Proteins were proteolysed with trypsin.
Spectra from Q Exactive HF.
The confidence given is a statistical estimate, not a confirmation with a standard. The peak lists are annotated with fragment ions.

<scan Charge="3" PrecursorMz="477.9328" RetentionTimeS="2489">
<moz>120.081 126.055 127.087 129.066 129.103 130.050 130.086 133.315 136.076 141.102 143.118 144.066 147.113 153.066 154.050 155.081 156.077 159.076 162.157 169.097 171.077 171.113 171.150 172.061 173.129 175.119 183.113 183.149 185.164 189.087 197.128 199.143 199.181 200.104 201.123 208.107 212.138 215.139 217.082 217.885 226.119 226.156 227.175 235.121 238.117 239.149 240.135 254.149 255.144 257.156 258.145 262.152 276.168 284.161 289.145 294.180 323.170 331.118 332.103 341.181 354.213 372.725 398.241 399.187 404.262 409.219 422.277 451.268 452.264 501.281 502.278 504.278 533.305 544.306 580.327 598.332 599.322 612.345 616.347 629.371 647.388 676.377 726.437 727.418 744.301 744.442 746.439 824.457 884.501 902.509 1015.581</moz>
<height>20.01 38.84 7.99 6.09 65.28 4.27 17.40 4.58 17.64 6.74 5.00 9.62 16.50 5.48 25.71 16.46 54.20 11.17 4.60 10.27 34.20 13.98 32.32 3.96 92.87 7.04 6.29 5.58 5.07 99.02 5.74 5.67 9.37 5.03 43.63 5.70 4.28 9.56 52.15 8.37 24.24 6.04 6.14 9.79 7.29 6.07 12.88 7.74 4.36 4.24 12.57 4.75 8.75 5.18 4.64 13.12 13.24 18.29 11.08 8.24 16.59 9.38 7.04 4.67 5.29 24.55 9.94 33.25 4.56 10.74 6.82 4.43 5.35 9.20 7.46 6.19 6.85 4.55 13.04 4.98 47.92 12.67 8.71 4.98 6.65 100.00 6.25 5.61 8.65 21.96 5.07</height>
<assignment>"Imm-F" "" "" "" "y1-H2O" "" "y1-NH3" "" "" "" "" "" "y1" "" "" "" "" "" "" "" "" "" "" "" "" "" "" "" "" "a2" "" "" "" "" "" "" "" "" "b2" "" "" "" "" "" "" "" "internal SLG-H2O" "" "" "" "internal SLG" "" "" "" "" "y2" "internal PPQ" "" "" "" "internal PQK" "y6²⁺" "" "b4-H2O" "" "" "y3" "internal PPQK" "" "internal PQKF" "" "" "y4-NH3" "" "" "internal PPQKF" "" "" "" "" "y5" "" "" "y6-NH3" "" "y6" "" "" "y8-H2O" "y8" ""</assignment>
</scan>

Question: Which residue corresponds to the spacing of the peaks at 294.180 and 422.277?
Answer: With a residue mass of 128.095, lysine (K) matches the gap of 128.097.

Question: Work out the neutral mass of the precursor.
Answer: (m/z − 1.00728) × 3 = 1430.777 Da.

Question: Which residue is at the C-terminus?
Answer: Lysine (K)

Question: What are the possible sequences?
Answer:
1. SEISLGTPPQKFK (99%)

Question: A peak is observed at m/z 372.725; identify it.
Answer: m/z: 372.725 | Ion: y6²⁺ | Description: the last 6 residues (PPQKFK), charge 2+

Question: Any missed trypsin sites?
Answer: missed=1; after K11.